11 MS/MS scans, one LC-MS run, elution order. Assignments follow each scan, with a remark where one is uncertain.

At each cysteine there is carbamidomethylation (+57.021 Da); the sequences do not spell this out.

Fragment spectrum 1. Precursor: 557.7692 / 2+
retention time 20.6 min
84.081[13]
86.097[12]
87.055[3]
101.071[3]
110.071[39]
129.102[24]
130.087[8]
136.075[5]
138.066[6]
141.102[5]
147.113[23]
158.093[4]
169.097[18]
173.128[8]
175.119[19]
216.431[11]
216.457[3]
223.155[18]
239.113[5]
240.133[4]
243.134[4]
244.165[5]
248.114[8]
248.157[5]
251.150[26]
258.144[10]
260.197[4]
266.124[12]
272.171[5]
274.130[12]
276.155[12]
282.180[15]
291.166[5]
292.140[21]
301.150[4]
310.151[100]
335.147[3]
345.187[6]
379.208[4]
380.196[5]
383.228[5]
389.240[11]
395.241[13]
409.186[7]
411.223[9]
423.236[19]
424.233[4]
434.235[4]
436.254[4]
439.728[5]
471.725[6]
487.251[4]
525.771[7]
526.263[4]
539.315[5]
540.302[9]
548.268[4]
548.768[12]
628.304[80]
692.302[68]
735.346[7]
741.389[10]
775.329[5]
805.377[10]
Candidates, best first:
1. ATHLPADSM[Oxidation]R (very strong, 98%)
Ion assignments: 86.097 -> immonium L/I; 110.071 -> immonium H; 158.093 -> y1-NH3; 175.119 -> y1; 282.180 -> internal LPA; 292.140 -> b3-H2O; 310.151 -> b3; 345.187 -> y3-CH4SO; 395.241 -> a4; 409.186 -> y3; 423.236 -> b4; 439.728 -> y8-CH4SO^2; 471.725 -> y8^2; 525.771 -> p-CH4SO^2; 548.768 -> p-H2O^2; 628.304 -> y6-CH4SO; 692.302 -> y6; 741.389 -> y7-CH4SO; 805.377 -> y7

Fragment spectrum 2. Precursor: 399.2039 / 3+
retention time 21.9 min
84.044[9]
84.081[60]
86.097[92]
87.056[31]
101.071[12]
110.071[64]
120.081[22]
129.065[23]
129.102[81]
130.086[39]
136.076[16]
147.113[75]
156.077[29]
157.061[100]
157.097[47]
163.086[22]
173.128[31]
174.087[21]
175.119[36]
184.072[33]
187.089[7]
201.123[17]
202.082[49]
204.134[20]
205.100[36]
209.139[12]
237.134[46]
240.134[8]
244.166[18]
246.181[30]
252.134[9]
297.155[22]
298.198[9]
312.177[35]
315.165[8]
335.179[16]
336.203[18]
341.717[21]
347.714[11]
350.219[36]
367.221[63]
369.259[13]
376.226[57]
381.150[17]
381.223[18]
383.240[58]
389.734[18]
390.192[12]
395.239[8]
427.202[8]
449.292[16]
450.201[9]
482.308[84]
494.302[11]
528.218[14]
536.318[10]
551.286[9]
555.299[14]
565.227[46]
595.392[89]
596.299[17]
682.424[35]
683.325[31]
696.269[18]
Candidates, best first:
1. HGADFLKDHR (very strong, 99%)
Ion assignments: 84.081 -> immonium K-NH3; 86.097 -> immonium L/I; 110.071 -> immonium H; 120.081 -> immonium F; 175.119 -> y1; 205.100 -> y3-H2O^2; 312.177 -> y2; 381.150 -> b4; 427.202 -> y3; 528.218 -> b5; 555.299 -> y4

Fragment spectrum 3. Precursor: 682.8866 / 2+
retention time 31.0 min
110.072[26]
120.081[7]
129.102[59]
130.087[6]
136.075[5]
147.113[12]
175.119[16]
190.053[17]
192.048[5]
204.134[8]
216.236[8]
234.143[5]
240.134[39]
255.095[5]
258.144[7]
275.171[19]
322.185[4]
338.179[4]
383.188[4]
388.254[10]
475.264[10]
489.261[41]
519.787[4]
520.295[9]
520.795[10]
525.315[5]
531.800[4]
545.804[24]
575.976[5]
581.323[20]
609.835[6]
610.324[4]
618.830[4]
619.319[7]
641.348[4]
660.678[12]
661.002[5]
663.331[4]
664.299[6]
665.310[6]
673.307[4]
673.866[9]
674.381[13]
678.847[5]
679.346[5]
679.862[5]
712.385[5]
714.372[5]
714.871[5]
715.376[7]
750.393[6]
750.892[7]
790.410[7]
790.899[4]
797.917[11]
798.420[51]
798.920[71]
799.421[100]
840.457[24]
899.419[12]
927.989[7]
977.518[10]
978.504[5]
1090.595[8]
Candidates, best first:
1. REELLAQHLAGK (very strong, 99%)
Ion assignments: 110.072 -> immonium H; 129.102 -> y1-H2O; 130.087 -> y1-NH3; 147.113 -> y1; 204.134 -> y2; 258.144 -> y3-NH3; 275.171 -> y3; 322.185 -> internal HLA; 388.254 -> y4; 489.261 -> b8^2; 525.315 -> y5; 531.800 -> y10-NH3^2; 545.804 -> b9^2; 581.323 -> b10^2; 609.835 -> b11^2; 840.457 -> b7; 977.518 -> b8; 1090.595 -> b9

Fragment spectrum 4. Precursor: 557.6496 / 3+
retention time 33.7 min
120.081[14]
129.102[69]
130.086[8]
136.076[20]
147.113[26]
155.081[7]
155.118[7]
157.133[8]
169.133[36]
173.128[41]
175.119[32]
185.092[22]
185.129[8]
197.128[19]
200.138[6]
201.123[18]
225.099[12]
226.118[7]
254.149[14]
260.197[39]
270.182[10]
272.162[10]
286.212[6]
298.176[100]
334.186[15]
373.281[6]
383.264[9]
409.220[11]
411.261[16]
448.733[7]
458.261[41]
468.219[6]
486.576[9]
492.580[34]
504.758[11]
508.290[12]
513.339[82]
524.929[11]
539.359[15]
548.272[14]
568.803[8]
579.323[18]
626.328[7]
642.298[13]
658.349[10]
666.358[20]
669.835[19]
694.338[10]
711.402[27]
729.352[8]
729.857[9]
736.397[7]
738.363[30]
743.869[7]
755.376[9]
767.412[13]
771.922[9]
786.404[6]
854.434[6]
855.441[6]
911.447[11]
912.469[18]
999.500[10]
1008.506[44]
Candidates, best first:
1. KAYGLALAKLGHASDR (strong, 90%)
Ion assignments: 136.076 -> immonium Y; 175.119 -> y1; 200.138 -> b2; 642.298 -> y6; 736.397 -> y14^2; 755.376 -> y7; 771.922 -> y15^2

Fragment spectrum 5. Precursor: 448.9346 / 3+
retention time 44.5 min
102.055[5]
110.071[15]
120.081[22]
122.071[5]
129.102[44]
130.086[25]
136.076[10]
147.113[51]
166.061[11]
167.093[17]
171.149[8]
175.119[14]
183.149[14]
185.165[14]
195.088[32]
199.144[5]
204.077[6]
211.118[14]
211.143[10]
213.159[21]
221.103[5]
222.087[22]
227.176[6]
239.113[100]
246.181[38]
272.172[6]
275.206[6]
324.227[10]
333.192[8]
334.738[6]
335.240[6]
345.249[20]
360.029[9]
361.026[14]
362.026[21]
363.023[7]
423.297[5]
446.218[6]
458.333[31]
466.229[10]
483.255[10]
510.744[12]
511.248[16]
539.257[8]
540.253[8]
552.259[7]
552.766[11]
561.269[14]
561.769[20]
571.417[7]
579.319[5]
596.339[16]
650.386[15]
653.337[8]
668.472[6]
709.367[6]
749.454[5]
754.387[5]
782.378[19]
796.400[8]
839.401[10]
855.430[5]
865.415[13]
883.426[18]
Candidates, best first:
1. KPEQIVDFLKK (very strong, 99%)
Ion assignments: 102.055 -> immonium E; 120.081 -> immonium F; 129.102 -> y1-H2O; 130.086 -> y1-NH3; 147.113 -> y1; 275.206 -> y2; 466.229 -> b4-NH3; 483.255 -> b4; 596.339 -> b5; 650.386 -> y5; 749.454 -> y6
Probable second peptide in the scan: THPGNRDLETPIIVVK (4+, m/z 448.00): 239.113 -> b2; 246.181 -> y2; 345.249 -> y3; 458.333 -> y4; 571.417 -> y5; 668.472 -> y6

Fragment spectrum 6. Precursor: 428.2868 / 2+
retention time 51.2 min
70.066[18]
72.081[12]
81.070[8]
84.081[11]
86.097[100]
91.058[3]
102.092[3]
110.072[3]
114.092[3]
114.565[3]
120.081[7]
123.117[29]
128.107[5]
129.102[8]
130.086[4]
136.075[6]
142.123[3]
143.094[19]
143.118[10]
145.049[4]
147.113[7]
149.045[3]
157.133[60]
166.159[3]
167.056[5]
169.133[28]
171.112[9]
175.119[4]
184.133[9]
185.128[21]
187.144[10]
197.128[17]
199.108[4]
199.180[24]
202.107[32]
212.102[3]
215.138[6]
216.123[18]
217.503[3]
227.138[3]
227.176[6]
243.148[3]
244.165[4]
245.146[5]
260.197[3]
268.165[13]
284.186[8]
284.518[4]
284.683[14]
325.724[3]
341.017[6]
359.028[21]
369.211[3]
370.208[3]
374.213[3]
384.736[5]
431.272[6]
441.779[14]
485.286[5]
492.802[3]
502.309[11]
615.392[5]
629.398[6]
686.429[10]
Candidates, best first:
1. LLAQGLIK (strong, 85%)
Ion assignments: 84.081 -> immonium K-NH3; 86.097 -> immonium L/I; 129.102 -> y1-H2O; 130.086 -> y1-NH3; 147.113 -> y1; 199.180 -> a2; 227.176 -> b2; 260.197 -> y2; 370.208 -> internal LAQG; 629.398 -> y6
Probable second peptide in the scan: ALLTPVAIAAGRK (3+, m/z 427.61): 185.128 -> b2; 431.272 -> y4; 502.309 -> y5; 615.392 -> y6; 686.429 -> y7

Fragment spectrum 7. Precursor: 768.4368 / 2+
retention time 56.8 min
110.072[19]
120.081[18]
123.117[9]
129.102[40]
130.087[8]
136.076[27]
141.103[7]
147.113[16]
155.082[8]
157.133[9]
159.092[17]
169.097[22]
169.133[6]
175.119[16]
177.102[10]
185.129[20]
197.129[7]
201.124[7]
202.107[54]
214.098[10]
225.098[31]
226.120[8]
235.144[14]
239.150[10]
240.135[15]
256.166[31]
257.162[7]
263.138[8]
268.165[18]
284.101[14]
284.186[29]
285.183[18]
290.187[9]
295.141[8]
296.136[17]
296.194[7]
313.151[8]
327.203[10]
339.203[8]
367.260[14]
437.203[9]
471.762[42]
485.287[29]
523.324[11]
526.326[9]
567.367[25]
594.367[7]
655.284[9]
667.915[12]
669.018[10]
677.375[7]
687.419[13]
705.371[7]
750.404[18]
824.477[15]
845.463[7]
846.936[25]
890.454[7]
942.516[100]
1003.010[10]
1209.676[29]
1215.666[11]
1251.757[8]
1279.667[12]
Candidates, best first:
1. ALAAPAVPPAPGPPGPR (strong, 90%)
Ion assignments: 157.133 -> a2; 175.119 -> y1; 185.129 -> b2; 226.120 -> internal APG; 240.135 -> internal AAP; 256.166 -> b3; 268.165 -> internal PAV; 327.203 -> b4; 339.203 -> internal APAV; 471.762 -> y10^2; 594.367 -> b7; 677.375 -> y7; 845.463 -> y9; 942.516 -> y10; 1209.676 -> y13

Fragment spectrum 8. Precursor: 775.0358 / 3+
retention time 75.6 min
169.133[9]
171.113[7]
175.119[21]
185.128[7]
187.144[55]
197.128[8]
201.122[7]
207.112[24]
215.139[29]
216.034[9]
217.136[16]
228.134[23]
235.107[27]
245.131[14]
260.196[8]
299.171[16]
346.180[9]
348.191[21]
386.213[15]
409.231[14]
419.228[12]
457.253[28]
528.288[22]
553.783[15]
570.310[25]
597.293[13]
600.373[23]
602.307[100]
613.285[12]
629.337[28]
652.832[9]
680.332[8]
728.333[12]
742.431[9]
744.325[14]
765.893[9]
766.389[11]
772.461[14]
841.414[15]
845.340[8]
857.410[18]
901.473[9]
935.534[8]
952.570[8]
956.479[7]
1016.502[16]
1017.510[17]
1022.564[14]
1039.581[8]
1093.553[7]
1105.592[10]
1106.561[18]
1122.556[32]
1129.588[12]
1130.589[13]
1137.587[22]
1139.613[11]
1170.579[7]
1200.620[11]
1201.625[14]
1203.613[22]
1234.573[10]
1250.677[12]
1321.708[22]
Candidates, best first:
1. TIIDMSSANGVDYVIMGM[Oxidation]PHR (weak, 55%)
2. TIIDMSSANGVDYVIM[Oxidation]GMPHR (very weak, 35%)
Ion assignments for the first candidate: 175.119 -> y1; 187.144 -> a2; 197.128 -> b2-H2O; 215.139 -> b2; 409.231 -> y3; 613.285 -> y5; 680.332 -> y6-CH4SO; 744.325 -> y6; 857.410 -> y7; 956.479 -> y8; 1234.573 -> y10
Probable second peptide in the scan: SFLALDWDPDLKK (2+, m/z 774.41): 235.107 -> b2; 348.191 -> b3; 419.228 -> b4; 600.373 -> y5; 901.473 -> y7; 1016.502 -> y8; 1129.588 -> y9; 1200.620 -> y10

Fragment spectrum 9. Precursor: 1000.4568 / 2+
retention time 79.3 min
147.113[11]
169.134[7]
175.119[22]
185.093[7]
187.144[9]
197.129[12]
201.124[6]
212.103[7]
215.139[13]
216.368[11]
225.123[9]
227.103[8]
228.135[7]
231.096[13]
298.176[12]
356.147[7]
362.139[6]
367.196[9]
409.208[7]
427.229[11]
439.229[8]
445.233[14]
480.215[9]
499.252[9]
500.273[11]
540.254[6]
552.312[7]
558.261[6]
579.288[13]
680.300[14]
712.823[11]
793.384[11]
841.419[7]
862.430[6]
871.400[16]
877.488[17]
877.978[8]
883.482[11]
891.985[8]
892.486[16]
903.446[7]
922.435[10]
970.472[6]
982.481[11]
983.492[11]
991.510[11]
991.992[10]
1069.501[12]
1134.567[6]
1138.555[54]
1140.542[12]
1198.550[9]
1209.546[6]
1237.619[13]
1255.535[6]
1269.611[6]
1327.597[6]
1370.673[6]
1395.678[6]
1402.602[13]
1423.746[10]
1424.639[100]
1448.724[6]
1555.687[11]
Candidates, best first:
1. LTTEMPEEFEIAESMSR (very strong, 99%)
Ion assignments: 175.119 -> y1; 187.144 -> a2; 197.129 -> b2-H2O; 215.139 -> b2; 298.176 -> b3-H2O; 356.147 -> internal PEE; 362.139 -> internal TEM; 445.233 -> b4; 480.215 -> y4; 558.261 -> b5-H2O; 680.300 -> y6; 712.823 -> y12^2; 793.384 -> y7; 922.435 -> y8; 1069.501 -> y9; 1198.550 -> y10; 1327.597 -> y11; 1424.639 -> y12; 1555.687 -> y13

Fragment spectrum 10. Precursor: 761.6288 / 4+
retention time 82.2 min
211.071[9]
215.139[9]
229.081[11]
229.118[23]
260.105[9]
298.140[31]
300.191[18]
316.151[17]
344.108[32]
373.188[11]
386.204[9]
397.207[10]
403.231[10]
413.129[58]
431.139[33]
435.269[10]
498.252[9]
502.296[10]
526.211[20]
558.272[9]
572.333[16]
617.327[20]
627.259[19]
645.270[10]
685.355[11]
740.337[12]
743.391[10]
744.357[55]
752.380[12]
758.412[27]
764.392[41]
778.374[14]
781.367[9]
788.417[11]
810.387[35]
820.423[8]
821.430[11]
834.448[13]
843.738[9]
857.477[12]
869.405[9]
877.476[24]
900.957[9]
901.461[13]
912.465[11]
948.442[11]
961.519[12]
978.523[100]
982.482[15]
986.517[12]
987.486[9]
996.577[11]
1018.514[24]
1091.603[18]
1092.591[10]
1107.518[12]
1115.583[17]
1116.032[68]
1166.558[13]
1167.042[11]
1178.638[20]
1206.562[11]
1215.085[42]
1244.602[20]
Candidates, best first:
1. SLVESVPTPSMNKESNVEEEVWHFLR (very strong, 99%)
Ion assignments: 298.140 -> internal VES-H2O; 300.191 -> b3; 316.151 -> internal VES; 435.269 -> y3; 498.252 -> b5-H2O; 558.272 -> internal PSMNK; 572.333 -> y4; 744.357 -> y18^3; 758.412 -> y5; 810.387 -> y20^3; 857.477 -> y6; 901.461 -> y14^2; 948.442 -> y24^3; 986.517 -> y7; 1107.518 -> y18-NH3^2; 1115.583 -> y8; 1116.032 -> y18^2; 1166.558 -> y19^2; 1206.562 -> y20-NH3^2; 1215.085 -> y20^2; 1244.602 -> y9

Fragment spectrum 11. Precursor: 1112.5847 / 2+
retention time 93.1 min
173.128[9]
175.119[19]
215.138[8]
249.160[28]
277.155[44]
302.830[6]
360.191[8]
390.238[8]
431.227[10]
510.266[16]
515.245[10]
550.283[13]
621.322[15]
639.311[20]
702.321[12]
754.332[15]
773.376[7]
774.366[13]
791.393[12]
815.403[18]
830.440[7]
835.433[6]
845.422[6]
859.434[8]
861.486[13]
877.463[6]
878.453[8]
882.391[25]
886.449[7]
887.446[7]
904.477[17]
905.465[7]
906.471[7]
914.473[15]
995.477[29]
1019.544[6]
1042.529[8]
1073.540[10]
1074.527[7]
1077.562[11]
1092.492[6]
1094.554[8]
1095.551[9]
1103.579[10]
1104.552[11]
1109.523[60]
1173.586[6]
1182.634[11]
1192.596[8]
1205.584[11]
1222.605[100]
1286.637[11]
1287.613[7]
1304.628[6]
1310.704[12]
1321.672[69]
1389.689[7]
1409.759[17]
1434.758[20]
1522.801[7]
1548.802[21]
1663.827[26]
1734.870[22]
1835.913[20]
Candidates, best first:
1. TTSFQHLVQYLATIAGTSGTK (strong, 90%)
Ion assignments: 550.283 -> y6; 621.322 -> y7; 702.321 -> b6; 815.403 -> b7; 914.473 -> b8; 1042.529 -> b9; 1103.579 -> p-H2O^2; 1182.634 -> y12; 1205.584 -> b10; 1310.704 -> y13; 1409.759 -> y14

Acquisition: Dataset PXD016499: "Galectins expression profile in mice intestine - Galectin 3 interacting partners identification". Biological source: Mus musculus. Sample details: strain: C57BL/6; material: jejunum enterocytes. The digestion used trypsin. Fragmentation type: HCD.